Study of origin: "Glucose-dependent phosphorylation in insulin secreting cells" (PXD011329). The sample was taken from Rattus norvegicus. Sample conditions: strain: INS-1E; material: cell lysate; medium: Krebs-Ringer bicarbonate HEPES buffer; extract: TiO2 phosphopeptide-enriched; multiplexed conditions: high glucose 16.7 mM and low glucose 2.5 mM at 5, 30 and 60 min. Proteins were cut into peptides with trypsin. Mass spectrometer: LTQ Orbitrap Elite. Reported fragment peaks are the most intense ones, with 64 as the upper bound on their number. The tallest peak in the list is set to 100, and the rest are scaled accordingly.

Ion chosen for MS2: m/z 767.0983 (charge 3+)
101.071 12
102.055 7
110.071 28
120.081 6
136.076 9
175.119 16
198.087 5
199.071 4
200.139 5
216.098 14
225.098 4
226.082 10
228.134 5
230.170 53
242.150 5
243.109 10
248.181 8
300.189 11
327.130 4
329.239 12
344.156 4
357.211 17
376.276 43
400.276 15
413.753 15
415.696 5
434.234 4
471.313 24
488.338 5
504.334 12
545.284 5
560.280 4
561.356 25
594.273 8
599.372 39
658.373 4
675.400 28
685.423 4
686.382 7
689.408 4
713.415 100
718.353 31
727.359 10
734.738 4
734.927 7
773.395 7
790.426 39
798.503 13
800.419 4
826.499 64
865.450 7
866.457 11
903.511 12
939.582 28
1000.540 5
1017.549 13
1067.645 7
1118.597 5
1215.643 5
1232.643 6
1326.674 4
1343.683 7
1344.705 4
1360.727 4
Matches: {"(+229.16)-VAAQNLIQNTNIDNGQK(+229.16)": "almost certain"}
Molecular formula: C92[13C]8H169N27[15N]2O32; Calculated monoisotopic mass: 2298.2698 Da; Precursor mass error: +1.4 ppm; Cleavages seen: 16 of 16; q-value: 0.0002; Organism: Rattus norvegicus
Peak annotations:
101.071 12 imm. Q
102.055 7 unknown
110.071 28 unknown
120.081 6 unknown
136.076 9 unknown
175.119 16 unknown
198.087 5 NT-H2O internal
199.071 4 unknown
200.139 5 NL-CO internal
216.098 14 NT internal
225.098 4 unknown
226.082 10 unknown
228.134 5 NL internal
230.170 53 whole tag
242.150 5 IQ internal
243.109 10 QN internal
248.181 8 unknown
300.189 11 unknown
327.130 4 unknown
329.239 12 b1
344.156 4 QNT internal
357.211 17 unknown
376.276 43 y1
400.276 15 b2
413.753 15 unknown
415.696 5 unknown
434.234 4 unknown
471.313 24 b3
488.338 5 unknown
504.334 12 y2
545.284 5 unknown
560.280 4 unknown
561.356 25 y3
594.273 8 unknown
599.372 39 b4
658.373 4 y4-NH3
675.400 28 y4
685.423 4 a5
686.382 7 unknown
689.408 4 unknown
713.415 100 b5
718.353 31 unknown
727.359 10 unknown
734.738 4 unknown
734.927 7 unknown
773.395 7 y5-NH3
790.426 39 y5
798.503 13 a6
800.419 4 unknown
826.499 64 b6
865.450 7 unknown
866.457 11 unknown
903.511 12 y6
939.582 28 b7
1000.540 5 unknown
1017.549 13 y7
1067.645 7 b8
1118.597 5 y8
1215.643 5 unknown
1232.643 6 y9
1326.674 4 unknown
1343.683 7 y10-NH3
1344.705 4 unknown
1360.727 4 unknown